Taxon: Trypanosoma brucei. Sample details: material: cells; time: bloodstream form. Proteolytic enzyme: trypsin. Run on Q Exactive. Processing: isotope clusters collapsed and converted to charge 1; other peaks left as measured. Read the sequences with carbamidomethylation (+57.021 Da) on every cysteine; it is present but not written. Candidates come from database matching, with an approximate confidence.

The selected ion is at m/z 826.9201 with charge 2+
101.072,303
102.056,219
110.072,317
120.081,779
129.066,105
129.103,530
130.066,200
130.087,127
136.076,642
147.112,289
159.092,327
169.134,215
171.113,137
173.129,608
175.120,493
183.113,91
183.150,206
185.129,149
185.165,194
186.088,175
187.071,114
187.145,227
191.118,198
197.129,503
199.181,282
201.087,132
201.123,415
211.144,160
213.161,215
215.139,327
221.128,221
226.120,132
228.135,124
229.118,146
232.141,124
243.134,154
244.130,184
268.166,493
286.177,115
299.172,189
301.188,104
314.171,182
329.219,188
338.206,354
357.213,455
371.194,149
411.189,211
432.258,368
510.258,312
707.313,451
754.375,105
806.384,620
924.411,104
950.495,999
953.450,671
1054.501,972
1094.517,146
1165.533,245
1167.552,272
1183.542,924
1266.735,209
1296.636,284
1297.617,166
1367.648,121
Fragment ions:
mz,ion
102.056,E immonium
120.081,F immonium
171.113,IG internal
173.129,SI-CO internal
175.120,y1
183.113,SI-H2O internal
185.129,AL internal
187.145,a2
197.129,b2-H2O
201.123,SI internal
215.139,b2
226.120,TAA-H2O internal
232.141,y2
243.134,LE internal
244.130,TAA internal
268.166,b3-H2O
286.177,b3
314.171,ALE internal
329.219,a4
357.213,b4
432.258,y4
707.313,y6
806.384,y7
953.450,y8
1054.501,y9
1165.533,y10-H2O
1183.542,y10
1296.636,y11
1367.648,y12
Possible peptides:
#1 LTAALETFVCDSIGR | firm
Modifications: only the fixed ones; Formula: C71H117N19O24S; Theoretical neutral mass: 1651.8240 Da; Mass error: +1.0 ppm; Bonds covered: 11 of 14; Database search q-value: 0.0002; Protein match: Dynein heavy chain, putative (Tb11.02.0760, Q386I6); Position in protein: 3945-3959; Taxon: Trypanosoma brucei